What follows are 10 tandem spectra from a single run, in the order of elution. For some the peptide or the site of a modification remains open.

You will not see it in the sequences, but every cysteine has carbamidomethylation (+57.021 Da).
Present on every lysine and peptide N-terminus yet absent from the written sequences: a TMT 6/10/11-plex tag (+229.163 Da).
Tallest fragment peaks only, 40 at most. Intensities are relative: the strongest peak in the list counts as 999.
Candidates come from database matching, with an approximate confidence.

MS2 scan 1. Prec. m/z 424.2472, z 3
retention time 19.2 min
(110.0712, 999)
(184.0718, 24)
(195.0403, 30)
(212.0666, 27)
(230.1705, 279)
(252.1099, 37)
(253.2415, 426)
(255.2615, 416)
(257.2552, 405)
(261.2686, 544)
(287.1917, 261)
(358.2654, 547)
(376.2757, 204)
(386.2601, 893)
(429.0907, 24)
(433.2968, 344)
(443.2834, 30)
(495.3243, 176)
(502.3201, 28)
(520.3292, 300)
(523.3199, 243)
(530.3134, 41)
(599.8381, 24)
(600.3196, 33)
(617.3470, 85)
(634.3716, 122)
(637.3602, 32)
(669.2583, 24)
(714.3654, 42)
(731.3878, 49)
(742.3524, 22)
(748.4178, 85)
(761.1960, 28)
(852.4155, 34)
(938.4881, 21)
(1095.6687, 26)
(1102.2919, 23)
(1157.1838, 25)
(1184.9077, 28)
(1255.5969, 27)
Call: GVHNNSGK
Estimated probability: 0.99
Next best: none found
Elemental formula: C48[13C]8H93N15[15N]2O16; Organism: Mytilus galloprovincialis
Annotated peaks: imm H 110.0712; b2 386.2601; a2 358.2654; y2 433.2968; y3 520.3292; tag ion 230.1705; b1 287.1917; b3 523.3199; y1 376.2757; a3 495.3243; y4 634.3716; y5 748.4178; y4-NH3 617.3470; y5-NH3 731.3878; int(HN) 252.1099; b4 637.3602; y3-H2O 502.3201

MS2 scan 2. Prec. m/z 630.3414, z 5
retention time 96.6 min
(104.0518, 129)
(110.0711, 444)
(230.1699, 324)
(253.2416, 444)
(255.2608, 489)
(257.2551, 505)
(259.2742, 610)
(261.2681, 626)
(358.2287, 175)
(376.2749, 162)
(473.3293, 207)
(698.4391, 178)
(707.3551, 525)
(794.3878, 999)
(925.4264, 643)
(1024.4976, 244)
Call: QFSDSMVVHEPSRPEIPQRPQPK
Estimated probability: 0.90
Next best: none found
Elemental formula: C133[13C]8H225N37[15N]2O40S; Organism: Mytilus galloprovincialis
Annotated peaks: b5 794.3878; b6 925.4264; b4 707.3551; imm H 110.0711; tag ion 230.1699; b7 1024.4976; y2 473.3293; y4 698.4391; b1 358.2287; y1 376.2749; imm M 104.0518

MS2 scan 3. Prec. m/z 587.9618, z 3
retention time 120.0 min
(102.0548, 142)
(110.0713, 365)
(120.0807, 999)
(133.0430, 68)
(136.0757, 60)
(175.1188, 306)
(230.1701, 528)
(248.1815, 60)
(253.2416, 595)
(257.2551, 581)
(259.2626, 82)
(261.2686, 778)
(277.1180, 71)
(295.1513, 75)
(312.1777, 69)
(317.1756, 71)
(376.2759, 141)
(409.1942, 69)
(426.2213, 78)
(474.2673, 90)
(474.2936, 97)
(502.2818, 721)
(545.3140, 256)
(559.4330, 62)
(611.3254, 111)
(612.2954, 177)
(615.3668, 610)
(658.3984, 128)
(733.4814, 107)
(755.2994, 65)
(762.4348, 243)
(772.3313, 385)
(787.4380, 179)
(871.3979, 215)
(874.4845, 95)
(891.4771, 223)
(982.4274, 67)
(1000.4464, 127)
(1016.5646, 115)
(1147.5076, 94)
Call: GTGGIFEVCWNHR
Estimated probability: 0.99
Next best: none found
Elemental formula: C75[13C]4H117N22[15N]O21S; Organism: Mytilus galloprovincialis
Annotated peaks: imm F 120.0807; b4 502.2818; b5 615.3668; tag ion 230.1701; y5 772.3313; imm H 110.0713; y1 175.1188; b6 762.4348; b7 891.4771; y6 871.3979; y4 612.2954; imm E 102.0548; y7 1000.4464; y8 1147.5076; y3 426.2213; y2-NH3 295.1513; int(FE) 277.1180; y3-NH3 409.1942; y2 312.1777; imm C(cam) 133.0430; y7-H2O 982.4274; y5-NH3 755.2994
Likely also present: VSELESFQHAVER (3+, m/z 587.31): y4 474.2673; b3 545.3140; y5 611.3254; b4 658.3984; b5 787.4380

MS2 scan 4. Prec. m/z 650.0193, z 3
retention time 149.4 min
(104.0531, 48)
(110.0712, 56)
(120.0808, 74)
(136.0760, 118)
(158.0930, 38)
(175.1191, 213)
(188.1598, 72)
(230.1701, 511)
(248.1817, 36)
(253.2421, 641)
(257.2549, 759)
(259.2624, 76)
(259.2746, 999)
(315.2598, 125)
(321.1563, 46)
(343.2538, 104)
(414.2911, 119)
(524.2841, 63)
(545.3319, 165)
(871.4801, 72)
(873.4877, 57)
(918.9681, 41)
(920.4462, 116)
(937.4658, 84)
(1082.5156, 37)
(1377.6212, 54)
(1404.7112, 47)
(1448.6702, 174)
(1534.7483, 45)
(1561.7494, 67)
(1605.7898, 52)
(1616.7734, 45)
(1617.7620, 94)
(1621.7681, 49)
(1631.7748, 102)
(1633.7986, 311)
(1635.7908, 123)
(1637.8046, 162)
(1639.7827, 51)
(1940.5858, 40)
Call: LAMMEDKFSVYR
Estimated probability: 0.99
Next best: none found
Elemental formula: C82[13C]8H144N18[15N]2O23S2; Organism: Mytilus galloprovincialis
Annotated peaks: tag ion 230.1701; y1 175.1191; b3 545.3319; a1 315.2598; b2 414.2911; imm Y 136.0760; b6 920.4462; b1 343.2538; imm F 120.0808; y4 524.2841; y11 1605.7898; imm M 104.0531; y2-NH3 321.1563; y10 1534.7483; y1-NH3 158.0930

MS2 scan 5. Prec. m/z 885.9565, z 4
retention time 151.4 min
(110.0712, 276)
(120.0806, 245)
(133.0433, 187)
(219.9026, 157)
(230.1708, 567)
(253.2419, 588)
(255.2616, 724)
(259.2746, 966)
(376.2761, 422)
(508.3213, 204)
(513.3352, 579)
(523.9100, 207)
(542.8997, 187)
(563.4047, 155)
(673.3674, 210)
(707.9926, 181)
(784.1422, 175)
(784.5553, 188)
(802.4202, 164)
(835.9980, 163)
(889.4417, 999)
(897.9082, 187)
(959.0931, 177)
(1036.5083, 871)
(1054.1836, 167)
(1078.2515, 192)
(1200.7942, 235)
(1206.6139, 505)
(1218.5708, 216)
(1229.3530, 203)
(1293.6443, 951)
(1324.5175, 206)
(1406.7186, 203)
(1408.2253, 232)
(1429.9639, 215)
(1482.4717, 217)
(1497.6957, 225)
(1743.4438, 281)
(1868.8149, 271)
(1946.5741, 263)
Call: TTQDKQNAEQACSTILSGIFSECHK
Estimated probability: 0.90
Next best: none found
Elemental formula: C141[13C]12H249N38[15N]3O50S2; Organism: Mytilus galloprovincialis
Annotated peaks: y5 889.4417; y9 1293.6443; y6 1036.5083; y2 513.3352; tag ion 230.1708; y8 1206.6139; y1 376.2761; imm H 110.0712; imm F 120.0806; y3 673.3674; imm C(cam) 133.0433

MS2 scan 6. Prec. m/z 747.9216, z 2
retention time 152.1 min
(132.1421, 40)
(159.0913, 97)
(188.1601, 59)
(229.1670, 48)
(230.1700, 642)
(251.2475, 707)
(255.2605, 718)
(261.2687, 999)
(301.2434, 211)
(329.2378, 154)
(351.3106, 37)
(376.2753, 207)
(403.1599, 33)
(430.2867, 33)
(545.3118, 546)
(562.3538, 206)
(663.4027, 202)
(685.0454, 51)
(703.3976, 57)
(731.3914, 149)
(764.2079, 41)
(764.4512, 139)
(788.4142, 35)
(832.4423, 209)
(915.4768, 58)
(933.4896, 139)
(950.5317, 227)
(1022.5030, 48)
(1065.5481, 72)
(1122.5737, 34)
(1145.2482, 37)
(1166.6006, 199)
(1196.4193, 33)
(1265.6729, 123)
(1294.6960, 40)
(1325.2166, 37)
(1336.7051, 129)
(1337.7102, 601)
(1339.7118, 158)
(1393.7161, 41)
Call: VTDWTTWK
Estimated probability: 0.99
Next best: none found
Elemental formula: C65[13C]8H109N13[15N]2O18
Annotated peaks: tag ion 230.1700; b3 545.3118; y5 950.5317; a1 301.2434; b5 832.4423; y1 376.2753; y2 562.3538; y3 663.4027; y7 1166.6006; b1 329.2378; b4 731.3914; b6 933.4896; y4 764.4512; imm W 159.0913; y6 1065.5481; b6-H2O 915.4768; a4 703.3976; int(TDW) 403.1599; b2 430.2867

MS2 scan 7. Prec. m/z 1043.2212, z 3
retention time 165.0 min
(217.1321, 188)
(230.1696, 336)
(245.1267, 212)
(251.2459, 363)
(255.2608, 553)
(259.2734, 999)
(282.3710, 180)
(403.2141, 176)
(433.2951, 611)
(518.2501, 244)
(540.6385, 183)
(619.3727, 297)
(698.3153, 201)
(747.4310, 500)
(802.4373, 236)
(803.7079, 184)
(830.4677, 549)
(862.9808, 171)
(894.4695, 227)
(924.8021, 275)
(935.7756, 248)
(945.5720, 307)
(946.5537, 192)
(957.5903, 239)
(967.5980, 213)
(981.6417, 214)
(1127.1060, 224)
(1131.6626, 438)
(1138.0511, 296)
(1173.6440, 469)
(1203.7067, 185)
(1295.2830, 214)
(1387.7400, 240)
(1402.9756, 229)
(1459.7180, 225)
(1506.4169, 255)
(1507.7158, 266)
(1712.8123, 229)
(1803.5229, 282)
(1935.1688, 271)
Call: SKGVDSVACISVNDPFVM(ox)GAWGK
Estimated probability: 0.90
Next best: none found
Elemental formula: C130[13C]12H226N31[15N]3O40S2; Organism: Mytilus galloprovincialis
Annotated peaks: y2 433.2951; y6-CH4SO 830.4677; y5 747.4310; b7 1131.6626; tag ion 230.1696; b5 945.5720; y3 619.3727; y6 894.4695

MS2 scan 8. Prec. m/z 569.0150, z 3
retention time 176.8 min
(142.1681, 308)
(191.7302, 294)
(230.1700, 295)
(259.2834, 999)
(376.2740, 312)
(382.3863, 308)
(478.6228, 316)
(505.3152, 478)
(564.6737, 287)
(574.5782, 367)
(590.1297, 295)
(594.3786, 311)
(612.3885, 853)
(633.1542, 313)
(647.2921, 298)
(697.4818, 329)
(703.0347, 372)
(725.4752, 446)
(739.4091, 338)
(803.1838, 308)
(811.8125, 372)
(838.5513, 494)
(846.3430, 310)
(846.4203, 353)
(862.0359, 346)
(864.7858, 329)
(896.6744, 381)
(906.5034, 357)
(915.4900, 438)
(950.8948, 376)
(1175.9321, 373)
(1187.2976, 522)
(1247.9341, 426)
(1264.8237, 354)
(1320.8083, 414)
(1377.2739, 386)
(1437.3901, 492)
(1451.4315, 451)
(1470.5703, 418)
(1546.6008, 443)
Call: VPVSLIQSFEK
Estimated probability: 0.99
Next best: none found
Elemental formula: C74[13C]8H135N15[15N]2O21; Organism: Mytilus galloprovincialis
Annotated peaks: b4 612.3885; b6 838.5513; y2 505.3152; b5 725.4752; y4 739.4091; a5 697.4818; y1 376.2740; b4-H2O 594.3786; tag ion 230.1700

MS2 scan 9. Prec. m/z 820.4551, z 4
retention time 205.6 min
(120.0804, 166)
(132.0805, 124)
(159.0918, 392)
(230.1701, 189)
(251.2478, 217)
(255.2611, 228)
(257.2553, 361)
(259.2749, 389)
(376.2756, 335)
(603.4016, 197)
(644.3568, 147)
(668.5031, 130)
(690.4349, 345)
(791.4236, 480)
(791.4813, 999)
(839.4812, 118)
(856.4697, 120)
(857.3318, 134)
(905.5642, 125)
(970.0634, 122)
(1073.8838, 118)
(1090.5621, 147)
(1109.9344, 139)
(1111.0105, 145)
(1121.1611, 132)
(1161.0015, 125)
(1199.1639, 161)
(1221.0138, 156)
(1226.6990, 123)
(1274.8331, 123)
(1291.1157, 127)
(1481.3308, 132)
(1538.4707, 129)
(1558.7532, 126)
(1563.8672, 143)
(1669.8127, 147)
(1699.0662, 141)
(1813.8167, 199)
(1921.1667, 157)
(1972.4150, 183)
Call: TQNAFLADVKDVAENNWITSNLK
Estimated probability: 0.90
Next best: none found
Elemental formula: C138[13C]12H239N34[15N]3O44; Organism: Mytilus galloprovincialis
Annotated peaks: y5 791.4813; b5 791.4236; imm W 159.0918; y4 690.4349; y1 376.2756; y3 603.4016; tag ion 230.1701; imm F 120.0804; b4 644.3568; b8 1090.5621

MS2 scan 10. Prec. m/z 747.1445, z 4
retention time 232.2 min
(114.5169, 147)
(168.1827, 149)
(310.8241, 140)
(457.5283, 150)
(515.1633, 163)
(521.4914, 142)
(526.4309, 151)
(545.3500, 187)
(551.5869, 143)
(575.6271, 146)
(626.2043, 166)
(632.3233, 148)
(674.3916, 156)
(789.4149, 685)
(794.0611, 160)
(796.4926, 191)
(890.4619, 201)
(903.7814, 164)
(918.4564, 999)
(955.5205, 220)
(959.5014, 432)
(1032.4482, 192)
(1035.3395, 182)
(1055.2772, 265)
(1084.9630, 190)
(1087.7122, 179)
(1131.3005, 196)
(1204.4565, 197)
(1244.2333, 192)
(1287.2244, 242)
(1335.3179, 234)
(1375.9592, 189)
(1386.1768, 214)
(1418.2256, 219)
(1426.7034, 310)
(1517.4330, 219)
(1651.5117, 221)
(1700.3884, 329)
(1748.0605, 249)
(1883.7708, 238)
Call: TLTEDEIATLMLDTLHGLNYLHSR
Estimated probability: 0.60
Next best: none found
Annotated peaks: b6 918.4564; b5 789.4149; y8 959.5014; a6 890.4619; b3 545.3500; b4 674.3916

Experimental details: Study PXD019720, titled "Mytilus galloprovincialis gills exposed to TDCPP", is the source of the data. The specimen is from Mytilus galloprovincialis. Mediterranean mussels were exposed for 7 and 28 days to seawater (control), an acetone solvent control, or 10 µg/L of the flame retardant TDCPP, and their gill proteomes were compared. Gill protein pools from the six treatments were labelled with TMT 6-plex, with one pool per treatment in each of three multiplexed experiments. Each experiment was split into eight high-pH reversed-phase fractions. Proteolytic enzyme: trypsin. The experiment used LTQ Orbitrap Elite as its mass spectrometer.